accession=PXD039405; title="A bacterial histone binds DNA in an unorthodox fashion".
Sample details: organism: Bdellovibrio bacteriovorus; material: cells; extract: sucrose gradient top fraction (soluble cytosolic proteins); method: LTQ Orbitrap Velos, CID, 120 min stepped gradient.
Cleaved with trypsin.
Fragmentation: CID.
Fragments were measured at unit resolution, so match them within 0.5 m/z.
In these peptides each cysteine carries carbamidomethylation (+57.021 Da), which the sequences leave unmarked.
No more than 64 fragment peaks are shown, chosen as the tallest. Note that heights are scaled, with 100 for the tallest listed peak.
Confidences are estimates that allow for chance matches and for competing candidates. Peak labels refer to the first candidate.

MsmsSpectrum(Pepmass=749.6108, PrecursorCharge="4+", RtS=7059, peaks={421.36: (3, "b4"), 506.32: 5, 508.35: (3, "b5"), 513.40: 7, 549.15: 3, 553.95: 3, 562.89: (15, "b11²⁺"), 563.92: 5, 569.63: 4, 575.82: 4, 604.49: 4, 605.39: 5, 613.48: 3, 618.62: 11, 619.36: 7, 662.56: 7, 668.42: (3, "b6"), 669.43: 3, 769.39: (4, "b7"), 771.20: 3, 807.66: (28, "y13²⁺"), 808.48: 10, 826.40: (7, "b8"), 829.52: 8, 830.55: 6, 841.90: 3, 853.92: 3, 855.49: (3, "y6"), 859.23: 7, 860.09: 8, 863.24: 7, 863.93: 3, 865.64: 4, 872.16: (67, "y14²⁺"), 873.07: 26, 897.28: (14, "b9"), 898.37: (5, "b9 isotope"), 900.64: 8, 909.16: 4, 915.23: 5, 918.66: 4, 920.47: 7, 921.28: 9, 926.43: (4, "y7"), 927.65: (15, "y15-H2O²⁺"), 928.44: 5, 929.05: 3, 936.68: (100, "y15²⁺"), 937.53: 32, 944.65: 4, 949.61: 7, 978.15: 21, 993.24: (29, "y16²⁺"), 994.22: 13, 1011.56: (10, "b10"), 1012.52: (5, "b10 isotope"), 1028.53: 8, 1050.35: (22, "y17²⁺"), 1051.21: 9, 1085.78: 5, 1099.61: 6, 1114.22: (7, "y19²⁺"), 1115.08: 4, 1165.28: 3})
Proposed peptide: VHAISCTGANLEEDVFNLVAHNHYER
Reliability: confident
Not ruled out: none close
Mods: only the fixed ones | Monoisotopic mass: 2994.4043 Da | Bonds covered: 12 of 25 | Protein's organism: Bdellovibrio bacteriovorus